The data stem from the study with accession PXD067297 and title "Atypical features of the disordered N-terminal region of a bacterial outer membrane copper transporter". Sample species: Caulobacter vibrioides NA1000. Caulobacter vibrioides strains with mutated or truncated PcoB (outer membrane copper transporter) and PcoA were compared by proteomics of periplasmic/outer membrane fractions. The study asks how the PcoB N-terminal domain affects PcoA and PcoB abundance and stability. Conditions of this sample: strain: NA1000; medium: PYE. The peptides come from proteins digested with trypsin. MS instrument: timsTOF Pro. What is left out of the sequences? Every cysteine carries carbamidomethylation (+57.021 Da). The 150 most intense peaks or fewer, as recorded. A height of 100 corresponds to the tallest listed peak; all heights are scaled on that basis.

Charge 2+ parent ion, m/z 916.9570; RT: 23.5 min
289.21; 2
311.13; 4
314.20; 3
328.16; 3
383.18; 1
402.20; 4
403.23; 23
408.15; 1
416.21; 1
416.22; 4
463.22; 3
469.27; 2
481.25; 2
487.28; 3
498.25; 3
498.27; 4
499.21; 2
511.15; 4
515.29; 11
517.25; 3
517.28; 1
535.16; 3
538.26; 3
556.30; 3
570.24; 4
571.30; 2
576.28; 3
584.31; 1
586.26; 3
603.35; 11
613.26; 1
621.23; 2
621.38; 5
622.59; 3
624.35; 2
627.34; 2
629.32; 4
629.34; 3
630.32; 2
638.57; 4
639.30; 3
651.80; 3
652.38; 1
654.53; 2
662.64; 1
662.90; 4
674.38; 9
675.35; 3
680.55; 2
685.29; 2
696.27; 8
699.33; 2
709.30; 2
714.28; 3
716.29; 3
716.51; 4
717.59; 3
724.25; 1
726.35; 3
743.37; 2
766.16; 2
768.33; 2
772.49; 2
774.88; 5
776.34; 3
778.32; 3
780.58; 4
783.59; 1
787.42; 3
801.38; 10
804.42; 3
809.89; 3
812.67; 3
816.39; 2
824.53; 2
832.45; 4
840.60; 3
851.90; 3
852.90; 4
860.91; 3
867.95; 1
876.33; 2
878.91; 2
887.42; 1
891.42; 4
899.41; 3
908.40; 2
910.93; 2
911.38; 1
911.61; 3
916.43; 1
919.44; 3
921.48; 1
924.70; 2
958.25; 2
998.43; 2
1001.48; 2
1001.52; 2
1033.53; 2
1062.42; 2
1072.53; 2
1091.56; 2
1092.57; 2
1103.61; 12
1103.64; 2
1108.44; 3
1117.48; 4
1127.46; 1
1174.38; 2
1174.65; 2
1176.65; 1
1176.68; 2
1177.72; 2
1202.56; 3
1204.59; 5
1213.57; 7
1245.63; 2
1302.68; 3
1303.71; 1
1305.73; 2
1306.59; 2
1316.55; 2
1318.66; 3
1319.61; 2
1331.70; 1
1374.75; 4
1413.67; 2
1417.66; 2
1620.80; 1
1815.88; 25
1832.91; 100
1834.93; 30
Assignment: ITSNVNNGSNGTATVDLR
How sure: firm, 99%
Not ruled out: n/a
Explained intensity: 39%
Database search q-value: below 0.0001
Protein match: TonB-dependent receptor (CCNA_02910, A0A0H3CBS1)
Protein positions: 89-106
Protein's organism: Caulobacter vibrioides
Specificity: one end was not made by the enzyme
Residues the ladder does not order: I1-T2, S3-N4, G11-T12, T14-V15, D16-R18
Peak annotations:
int(TSNV): 402.20
y3: 403.23
b4: 416.22
b5-NH3: 498.25
b5: 515.29
y10²⁺: 517.28
y5: 603.35
b6: 629.32
b6+i: 630.32
y6: 674.38
b7-NH3: 726.35
b7: 743.37
y16-NH3²⁺: 801.38
y16²⁺: 809.89
y8: 832.45
y17-NH3²⁺: 851.90
b9: 887.42
b10: 1001.48
y10: 1033.53
y11-H2O: 1072.53
y12: 1204.59
b15-NH3: 1413.67
prec: 1832.91